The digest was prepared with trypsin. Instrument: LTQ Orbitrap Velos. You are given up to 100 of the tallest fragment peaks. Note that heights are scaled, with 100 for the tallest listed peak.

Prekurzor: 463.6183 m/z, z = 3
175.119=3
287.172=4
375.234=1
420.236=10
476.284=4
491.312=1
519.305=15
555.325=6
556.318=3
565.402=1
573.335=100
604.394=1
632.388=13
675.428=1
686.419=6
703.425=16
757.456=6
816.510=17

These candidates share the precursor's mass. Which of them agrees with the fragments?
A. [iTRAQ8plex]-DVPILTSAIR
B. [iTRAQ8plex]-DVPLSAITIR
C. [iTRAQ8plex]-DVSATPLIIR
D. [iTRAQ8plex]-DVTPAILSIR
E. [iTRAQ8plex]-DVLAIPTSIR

E; [iTRAQ8plex]-DVLAIPTSIR. Matched b and y ion counts: 3 for A, 3 for B, 3 for C, 4 for D and 12 for E.

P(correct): 99%
Interpreted peaks: 175.12 [y1+] | 287.17 [y5++] | 375.23 [y3+] | 420.24 [b1+] | 476.28 [y4+] | 491.31 [a2+] | 519.31 [b2+] | 555.33 [y5-H2O+] | 556.32 [y5-NH3+] | 573.34 [y5+] | 604.39 [a3+] | 632.39 [b3+] | 675.43 [a4+] | 686.42 [y6+] | 703.43 [b4+] | 757.46 [y7+] | 816.51 [b5+]